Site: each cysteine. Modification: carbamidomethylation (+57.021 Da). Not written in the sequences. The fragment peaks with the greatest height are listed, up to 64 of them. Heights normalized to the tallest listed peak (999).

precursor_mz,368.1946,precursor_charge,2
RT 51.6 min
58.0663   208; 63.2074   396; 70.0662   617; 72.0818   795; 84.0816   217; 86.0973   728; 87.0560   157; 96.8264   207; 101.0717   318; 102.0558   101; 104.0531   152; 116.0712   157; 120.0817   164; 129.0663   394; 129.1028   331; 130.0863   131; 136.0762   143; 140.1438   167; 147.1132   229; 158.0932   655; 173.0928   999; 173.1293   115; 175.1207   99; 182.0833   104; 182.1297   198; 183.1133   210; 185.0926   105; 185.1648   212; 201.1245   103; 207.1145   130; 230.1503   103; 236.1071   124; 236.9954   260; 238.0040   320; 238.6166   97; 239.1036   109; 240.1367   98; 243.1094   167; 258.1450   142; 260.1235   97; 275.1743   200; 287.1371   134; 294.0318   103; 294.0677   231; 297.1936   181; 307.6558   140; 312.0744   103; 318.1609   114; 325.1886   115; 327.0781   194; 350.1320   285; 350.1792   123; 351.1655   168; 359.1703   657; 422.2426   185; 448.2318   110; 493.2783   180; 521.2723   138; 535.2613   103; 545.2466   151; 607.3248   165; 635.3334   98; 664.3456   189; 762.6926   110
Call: AGNAFQK (prob. 0.99)
Modified residues: none | Chemical formula: C32H50N10O10 | Calculated monoisotopic mass: 734.3711 Da | Explained intensity: 22% | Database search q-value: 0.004 | From protein: Stress-induced-phosphoprotein 1 (sti-1, O16259) | Organism: Caenorhabditis elegans
Annotated peaks: 147.1132 = y(1) +K; 275.1743 = y(2) +Q; 422.2426 = y(3) +F; 493.2783 = y(4) +A; 607.3248 = y(5) +N; 664.3456 = y(6) +G; 129.0663 = b(2) +AG; 243.1094 = b(3) +N; 129.1028 = y(1)-H2O; 130.0863 = y(1)-NH3; 258.1450 = y(2)-NH3; 101.0717 = a(2); 84.0816 = imm K-NH3; 87.0560 = imm N; 120.0817 = imm F

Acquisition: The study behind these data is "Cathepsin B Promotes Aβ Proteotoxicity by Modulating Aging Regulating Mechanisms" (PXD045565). Source species: Caenorhabditis elegans. Proteins were digested with trypsin. Acquired on Q Exactive with HCD.